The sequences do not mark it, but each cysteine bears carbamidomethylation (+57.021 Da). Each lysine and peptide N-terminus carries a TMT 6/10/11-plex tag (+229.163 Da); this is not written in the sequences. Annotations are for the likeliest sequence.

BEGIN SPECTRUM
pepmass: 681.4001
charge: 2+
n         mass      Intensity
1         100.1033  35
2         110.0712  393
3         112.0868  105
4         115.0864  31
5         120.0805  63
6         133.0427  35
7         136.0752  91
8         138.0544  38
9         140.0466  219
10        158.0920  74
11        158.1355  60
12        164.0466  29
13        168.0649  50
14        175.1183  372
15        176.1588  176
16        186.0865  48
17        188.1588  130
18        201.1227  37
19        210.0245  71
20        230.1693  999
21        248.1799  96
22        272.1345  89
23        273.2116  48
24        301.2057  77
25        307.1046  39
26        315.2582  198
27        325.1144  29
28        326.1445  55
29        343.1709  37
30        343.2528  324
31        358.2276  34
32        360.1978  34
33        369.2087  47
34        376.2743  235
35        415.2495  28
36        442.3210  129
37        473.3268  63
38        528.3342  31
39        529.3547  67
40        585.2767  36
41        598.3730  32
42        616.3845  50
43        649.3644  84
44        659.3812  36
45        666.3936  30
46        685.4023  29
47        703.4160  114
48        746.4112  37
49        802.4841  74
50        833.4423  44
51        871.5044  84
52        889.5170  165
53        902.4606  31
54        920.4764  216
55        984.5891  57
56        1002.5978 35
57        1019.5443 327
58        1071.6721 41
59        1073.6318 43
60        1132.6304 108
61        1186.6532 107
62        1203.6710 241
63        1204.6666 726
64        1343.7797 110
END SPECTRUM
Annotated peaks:
ion	m/z
y1 +R	175.1183
y3 +AN	360.1978
y6 +VSI	659.3812
y7 +S	746.4112
y8 +S	833.4423
y9 +S	920.4764
y10 +V	1019.5443
b1 +L	343.2528
b2 +V	442.3210
b3 +S	529.3547
b4 +S	616.3845
b5 +S	703.4160
b6 +V	802.4841
b7 +S	889.5170
b8 +I	1002.5978
b9 +A	1073.6318
y1-NH3	158.0920
y2-NH3	272.1345
y3-NH3	343.1709
y9-H2O	902.4606
b4-H2O	598.3730
b5-H2O	685.4023
b7-H2O	871.5044
b8-H2O	984.5891
a1	315.2582
R-NH3 immonium	112.0868
tag ion	230.1693
Best hit: LVSSSVSIANR [near certain, 99%]
Modified residues: only the fixed ones
Precursor mass error: -1.5 ppm
Matched intensity: 50%
Backbone bonds with an ion: 10 of 10
Species: Nematostella vectensis
Measured neutral mass: 1360.786 Da
Order not shown by the fragments: none

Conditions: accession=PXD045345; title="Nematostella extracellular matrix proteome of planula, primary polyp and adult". Biological source: Nematostella vectensis. Sample conditions: material: decellularized mesoglea (extracellular matrix). The digest was prepared with trypsin. The peptides were measured on Q Exactive.